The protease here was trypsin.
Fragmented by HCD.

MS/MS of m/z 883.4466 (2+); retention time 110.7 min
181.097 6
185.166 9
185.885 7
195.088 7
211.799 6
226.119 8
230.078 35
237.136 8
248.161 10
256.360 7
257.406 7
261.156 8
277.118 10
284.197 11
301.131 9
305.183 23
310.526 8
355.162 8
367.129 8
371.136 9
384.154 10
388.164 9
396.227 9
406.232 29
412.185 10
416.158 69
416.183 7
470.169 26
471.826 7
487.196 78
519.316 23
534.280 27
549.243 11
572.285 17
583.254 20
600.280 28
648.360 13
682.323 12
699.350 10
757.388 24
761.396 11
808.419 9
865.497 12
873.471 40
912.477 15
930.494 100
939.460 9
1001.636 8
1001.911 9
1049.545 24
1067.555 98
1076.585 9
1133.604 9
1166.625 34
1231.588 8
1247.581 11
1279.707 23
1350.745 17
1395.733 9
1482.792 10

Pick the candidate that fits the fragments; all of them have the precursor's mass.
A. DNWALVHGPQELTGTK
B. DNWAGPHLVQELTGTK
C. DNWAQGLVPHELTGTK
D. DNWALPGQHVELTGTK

The answer is DNWALVHGPQELTGTK, option A. Series b and y, matched ions: 18 for A, 11 for B, 11 for C and 13 for D.

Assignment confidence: 0.99
Interpreted peaks: 195.088 internal HG; 226.119 internal PQ; 230.078 b2+; 237.136 internal VH; 248.161 y2+; 284.197 internal ALV; 301.131 internal NW; 305.183 y3+; 355.162 internal PQE; 388.164 a3+; 406.232 y4+; 412.185 internal GPQE; 416.158 b3+; 470.169 b4-NH3+; 487.196 b4+; 519.316 y5+; 534.280 y10++; 572.285 a5+; 583.254 b5-NH3+; 600.280 b5+; 648.360 y6+; 682.323 b6-NH3+; 699.350 b6+; 873.471 y8+; 912.477 y9-H2O+; 930.494 y9+; 1049.545 y10-H2O+; 1067.555 y10+; 1166.625 y11+; 1247.581 b11+; 1279.707 y12+; 1350.745 y13+